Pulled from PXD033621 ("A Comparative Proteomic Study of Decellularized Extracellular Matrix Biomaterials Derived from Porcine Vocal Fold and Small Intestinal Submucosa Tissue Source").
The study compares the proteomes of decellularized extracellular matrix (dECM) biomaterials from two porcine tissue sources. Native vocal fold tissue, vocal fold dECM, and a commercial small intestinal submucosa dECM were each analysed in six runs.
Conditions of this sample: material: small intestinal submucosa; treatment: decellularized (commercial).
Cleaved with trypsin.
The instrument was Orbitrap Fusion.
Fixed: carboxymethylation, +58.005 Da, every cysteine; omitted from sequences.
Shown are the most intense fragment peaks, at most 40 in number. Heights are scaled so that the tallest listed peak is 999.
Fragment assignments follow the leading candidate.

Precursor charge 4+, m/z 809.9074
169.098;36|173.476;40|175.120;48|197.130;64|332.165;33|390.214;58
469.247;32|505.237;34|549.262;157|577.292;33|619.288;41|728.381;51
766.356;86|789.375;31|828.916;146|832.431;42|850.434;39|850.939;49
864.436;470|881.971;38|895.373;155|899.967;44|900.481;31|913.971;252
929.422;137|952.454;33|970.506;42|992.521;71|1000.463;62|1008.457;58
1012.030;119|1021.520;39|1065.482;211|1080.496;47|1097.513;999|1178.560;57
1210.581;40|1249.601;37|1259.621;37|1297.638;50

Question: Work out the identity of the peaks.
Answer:
- int PA, 169.10
- y1, 175.12
- int PV, 197.13
- int PAY, 332.17
- y3, 390.21
- int PVSNA, 469.25
- y4, 505.24
- y9++, 549.26
- y5, 619.29
- b13++, 728.38
- y6, 766.36
- b15++, 828.92
- b16++, 864.44
- b17++, 913.97
- y7, 929.42
- b8, 952.45
- b18++, 970.51
- y8, 1000.46
- b19-H2O++, 1012.03
- b28+++, 1021.52
- y9-NH3, 1080.50
- y9, 1097.51
- y10-H2O, 1178.56
- b11, 1259.62
- y11, 1297.64

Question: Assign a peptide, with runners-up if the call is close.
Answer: M[+15.9949]KEIAEAYLGHPVSNAVITVPAYFNDSQR - near certain

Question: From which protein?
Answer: Heat shock 70 kDa protein 1B (HSPA1B, Q6S4N2), residues 127 to 155 (shared; other genes: 9).